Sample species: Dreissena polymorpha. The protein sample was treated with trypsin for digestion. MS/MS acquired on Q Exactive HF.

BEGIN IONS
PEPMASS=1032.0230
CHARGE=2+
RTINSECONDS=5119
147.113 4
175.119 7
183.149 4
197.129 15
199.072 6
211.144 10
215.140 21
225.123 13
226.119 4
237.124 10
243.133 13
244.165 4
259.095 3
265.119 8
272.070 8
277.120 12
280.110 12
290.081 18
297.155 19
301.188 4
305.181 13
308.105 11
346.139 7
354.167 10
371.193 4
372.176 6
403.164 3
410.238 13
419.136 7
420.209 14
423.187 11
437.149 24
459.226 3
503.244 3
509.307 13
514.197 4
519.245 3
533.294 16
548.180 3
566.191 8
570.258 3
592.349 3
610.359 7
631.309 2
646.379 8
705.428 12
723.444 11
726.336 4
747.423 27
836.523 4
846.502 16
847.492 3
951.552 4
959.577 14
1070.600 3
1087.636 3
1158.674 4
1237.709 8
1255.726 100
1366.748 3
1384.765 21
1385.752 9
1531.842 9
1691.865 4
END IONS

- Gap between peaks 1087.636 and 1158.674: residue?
  The residue matching the gap of 71.038 is alanine (A), residue mass 71.037.

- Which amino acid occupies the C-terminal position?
  The residue is lysine (K).

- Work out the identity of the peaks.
  * 147.113 = y1
* 215.140 = a2
* 225.123 = b2-H2O
* 243.133 = b2
* 272.070 = EC[Carbamidomethyl]-H2O internal
* 277.120 = FE internal
* 280.110 = C[Carbamidomethyl]F-CO internal
* 290.081 = EC[Carbamidomethyl] internal
* 297.155 = PAQ internal
* 305.181 = y3
* 308.105 = C[Carbamidomethyl]F internal
* 354.167 = b3-H2O
* 372.176 = b3
* 403.164 = LEC[Carbamidomethyl] internal
* 410.238 = PAQI internal
* 419.136 = EC[Carbamidomethyl]F-H2O internal
* 420.209 = y4
* 437.149 = EC[Carbamidomethyl]F internal
* 509.307 = PAQIV internal
* 514.197 = b4-H2O
* 533.294 = y5
* 566.191 = EC[Carbamidomethyl]FE internal
* 610.359 = PAQIVT internal
* 646.379 = y6
* 747.423 = y7
* 959.577 = y9
* 1070.600 = y10-NH3
* 1087.636 = y10
* 1158.674 = y11
* 1237.709 = y12-H2O
* 1255.726 = y12
* 1366.748 = y13-H2O
* 1384.765 = y13
* 1531.842 = y14
* 1691.865 = y15

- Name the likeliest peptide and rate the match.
  - ELEC[Carbamidomethyl]FEPAQIVTLIDGTK (99%)

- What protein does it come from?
  GTPase-activating Rap/Ran-GAP domain-like protein 3 (DPMN_137012, A0A9D4JEC3), residues 668 to 685.